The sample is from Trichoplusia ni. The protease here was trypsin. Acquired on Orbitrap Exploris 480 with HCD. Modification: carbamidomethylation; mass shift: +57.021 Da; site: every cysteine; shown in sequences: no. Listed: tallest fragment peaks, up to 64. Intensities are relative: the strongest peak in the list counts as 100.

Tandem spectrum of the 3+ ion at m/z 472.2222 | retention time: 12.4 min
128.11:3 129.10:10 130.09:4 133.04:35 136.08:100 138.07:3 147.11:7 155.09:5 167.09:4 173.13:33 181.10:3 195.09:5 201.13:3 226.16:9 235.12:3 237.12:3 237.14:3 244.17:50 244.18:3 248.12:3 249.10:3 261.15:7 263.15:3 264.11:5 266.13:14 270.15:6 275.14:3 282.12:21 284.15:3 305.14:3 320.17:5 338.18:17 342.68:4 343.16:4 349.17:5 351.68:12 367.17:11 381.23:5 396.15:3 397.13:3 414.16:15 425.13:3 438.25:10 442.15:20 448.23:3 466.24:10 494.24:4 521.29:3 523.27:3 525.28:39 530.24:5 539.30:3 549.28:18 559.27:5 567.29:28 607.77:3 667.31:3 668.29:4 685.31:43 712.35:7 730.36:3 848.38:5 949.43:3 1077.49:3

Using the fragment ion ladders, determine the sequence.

The 3+ precursor ion, m/z 472.2222, has neutral mass 1413.645 Da.

y series, read from the C-terminus, beginning at water plus a proton (19.018):
y1 147.11: +128.09 = K
y2 244.17: +97.06 = P
y3 381.23: +137.06 = H
y4 438.25: +57.02 = G
y5 525.28: +87.03 = S
y6 685.31: +160.03 = C(+57.02)
y7 848.38: +163.07 = Y
y8 949.43: +101.05 = T
y9 1077.49: +128.06 = Q
What is left from the last y ion to MH+: 337.16 = a stretch that the mass alone does not identify

Reading from the N-terminal end, the b series starts at a proton (1.007):
b2 201.13: +200.12 = a gap that may be L/I + S, or T + V (this step gives no order)
b3 338.18: +137.05 = H
b4 466.24: +128.06 = Q
b5 567.29: +101.05 = T
b6 730.36: +163.07 = Y

Partial sequence: (200.12 Da)HQTYCSGHPK.

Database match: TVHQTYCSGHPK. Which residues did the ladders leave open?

TV accounts for the 200.12 gap (calc. 200.116).
Peptide mass: 1413.646 Da (calculated).

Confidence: almost certain, 99%
Fragment annotation: y1 at 147.11, y2 at 244.17, y3 at 381.23, y4 at 438.25, y5 at 525.28, y5 2+ at 263.15, y6 at 685.31, y6 2+ at 343.16, y7 at 848.38, y8 at 949.43, y9 at 1077.49, y10 2+ at 607.77, b2 at 201.13, b3 at 338.18, b4 at 466.24, b5 at 567.29, b5 2+ at 284.15, b6 at 730.36, y1-H2O at 129.10, y1-NH3 at 130.09, y2-H2O at 226.16, y6-H2O at 667.31, y6-NH3 at 668.29, y9-H2O 2+ at 530.24, b3-H2O at 320.17, b4-H2O at 448.23, b5-H2O at 549.28, b5-H2O 2+ at 275.14, b6-H2O at 712.35, a2 at 173.13, a5 at 539.30, int. GH-CO at 167.09, int. GH at 195.09, int. HP at 235.12, int. VH at 237.14, int. SGH-H2O at 264.11, int. HQ at 266.13, int. SGH at 282.12, int. HQT-H2O at 349.17, int. HQT at 367.17, int. CSGH at 442.15, Imm-C(cam) at 133.04, Imm-Y at 136.08